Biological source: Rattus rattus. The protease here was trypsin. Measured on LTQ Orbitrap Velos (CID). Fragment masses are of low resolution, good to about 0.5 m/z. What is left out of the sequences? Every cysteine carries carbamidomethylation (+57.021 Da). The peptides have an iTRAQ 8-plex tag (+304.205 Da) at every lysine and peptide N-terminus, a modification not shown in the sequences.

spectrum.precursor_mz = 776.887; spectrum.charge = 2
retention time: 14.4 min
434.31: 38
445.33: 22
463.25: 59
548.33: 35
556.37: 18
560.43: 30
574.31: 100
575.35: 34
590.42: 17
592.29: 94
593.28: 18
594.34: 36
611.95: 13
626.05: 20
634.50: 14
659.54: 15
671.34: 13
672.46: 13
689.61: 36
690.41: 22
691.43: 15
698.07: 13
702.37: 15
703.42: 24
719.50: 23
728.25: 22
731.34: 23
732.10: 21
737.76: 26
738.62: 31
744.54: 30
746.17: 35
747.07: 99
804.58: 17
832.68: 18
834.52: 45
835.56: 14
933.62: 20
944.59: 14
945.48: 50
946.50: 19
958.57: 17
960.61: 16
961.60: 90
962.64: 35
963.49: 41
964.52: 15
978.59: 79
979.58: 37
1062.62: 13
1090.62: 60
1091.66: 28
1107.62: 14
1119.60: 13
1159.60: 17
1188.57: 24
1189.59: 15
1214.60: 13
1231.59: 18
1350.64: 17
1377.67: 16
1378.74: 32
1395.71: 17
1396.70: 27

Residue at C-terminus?
Arginine, R.

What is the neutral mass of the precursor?
1551.759 Da. Working: subtract the proton mass 1.00728 from the m/z, then multiply by 2.

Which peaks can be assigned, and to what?
463.25 y3 +CQR, 592.29 y4 +E, 834.52 y6 +LE, 963.49 y7 +E, 1119.60 y8 +R, 560.43 y8(2+), 434.31 b1 +E, 590.42 b2 +R, 719.50 b3 +E, 832.68 b4 +L, 961.60 b5 +E, 1090.62 b6 +E, 626.05 b7(2+) +C, 1378.74 b8 +Q, 445.33 y3-H2O, 702.37 b3-NH3, 944.59 b5-NH3, 804.58 a4, 933.62 a5, 1062.62 a6, 593.28 y4 iso1, 835.56 y6 iso1, 962.64 b5 iso1, 964.52 y7 iso1, 1091.66 b6 iso1

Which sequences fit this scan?
ERELEECQR [0.99]

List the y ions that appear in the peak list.
y3, y4, y6, y7 and y8.

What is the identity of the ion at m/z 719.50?
For m/z 719.50, the assignment is b3: the first 3 residues (ERE), charge 1+.